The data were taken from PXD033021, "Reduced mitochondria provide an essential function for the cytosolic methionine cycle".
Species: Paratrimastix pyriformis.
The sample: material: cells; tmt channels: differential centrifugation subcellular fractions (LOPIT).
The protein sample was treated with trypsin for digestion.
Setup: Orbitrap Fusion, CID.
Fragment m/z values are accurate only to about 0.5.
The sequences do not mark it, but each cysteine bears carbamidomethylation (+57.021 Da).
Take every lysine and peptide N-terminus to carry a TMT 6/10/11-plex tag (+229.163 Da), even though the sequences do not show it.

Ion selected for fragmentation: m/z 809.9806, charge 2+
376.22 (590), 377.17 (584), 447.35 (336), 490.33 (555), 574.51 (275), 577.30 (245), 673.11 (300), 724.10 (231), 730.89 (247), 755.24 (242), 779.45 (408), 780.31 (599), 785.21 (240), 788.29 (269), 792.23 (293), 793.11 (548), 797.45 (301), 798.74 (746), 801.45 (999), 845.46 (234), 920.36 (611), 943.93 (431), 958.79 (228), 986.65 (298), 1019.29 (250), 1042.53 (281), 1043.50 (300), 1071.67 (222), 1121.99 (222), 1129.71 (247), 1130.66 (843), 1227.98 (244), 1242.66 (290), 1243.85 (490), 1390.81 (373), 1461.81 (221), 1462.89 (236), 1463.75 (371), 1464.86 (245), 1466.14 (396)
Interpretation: FLSGPLIISTWR
Conf.: 0.35
Also possible: nothing close
Neutral mass: 1617.947 Da
Peaks accounted for:
- 490.33: b2
- 577.30: b3
- 1042.53: y9
- 1129.71: y10
- 1242.66: y11